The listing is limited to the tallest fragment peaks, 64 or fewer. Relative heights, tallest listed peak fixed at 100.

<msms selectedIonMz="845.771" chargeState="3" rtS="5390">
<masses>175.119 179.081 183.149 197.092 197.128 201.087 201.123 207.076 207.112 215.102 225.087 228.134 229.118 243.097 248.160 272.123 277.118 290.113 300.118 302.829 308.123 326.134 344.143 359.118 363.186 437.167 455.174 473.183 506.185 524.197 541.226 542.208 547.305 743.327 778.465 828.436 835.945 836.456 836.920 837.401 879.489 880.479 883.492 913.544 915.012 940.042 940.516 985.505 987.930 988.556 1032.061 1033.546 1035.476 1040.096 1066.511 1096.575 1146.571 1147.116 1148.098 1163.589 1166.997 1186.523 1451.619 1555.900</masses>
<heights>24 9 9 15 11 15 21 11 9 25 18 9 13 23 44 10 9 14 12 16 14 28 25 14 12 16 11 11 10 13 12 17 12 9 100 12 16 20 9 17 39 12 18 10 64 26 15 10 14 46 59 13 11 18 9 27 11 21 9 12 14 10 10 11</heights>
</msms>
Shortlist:
#1 (ac)-EATESFASDPILYRPVAVALDTK - 75%
Neutral mass: 2534.291 Da
Fragment matches: 248.160 y2+ +TK, 363.186 y3+ +D, 547.305 y5+ +AL, 913.544 y9+, 1555.900 y14+, 778.465 y14++, 879.489 y16++ +SD, 915.012 y17++ +A, 988.556 y18++ +F, 1032.061 y19++ +S, 1096.575 y20++ +E, 1147.116 y21++ +T, 243.097 b2+ +(ac)-EA, 344.143 b3+ +T, 473.183 b4+ +E, 225.087 b2-H2O+, 326.134 b3-H2O+, 455.174 b4-H2O+, 542.208 b5-H2O+, 215.102 a2+, 197.128 internal-PV, 201.123 internal-LD-CO, 229.118 internal-LD, 300.118 internal-SDP

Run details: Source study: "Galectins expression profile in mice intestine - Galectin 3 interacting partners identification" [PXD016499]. Species sampled: Mus musculus. Recorded for this sample: strain: C57BL/6; material: jejunum enterocytes. Protease used: trypsin. Acquired with HCD fragmentation.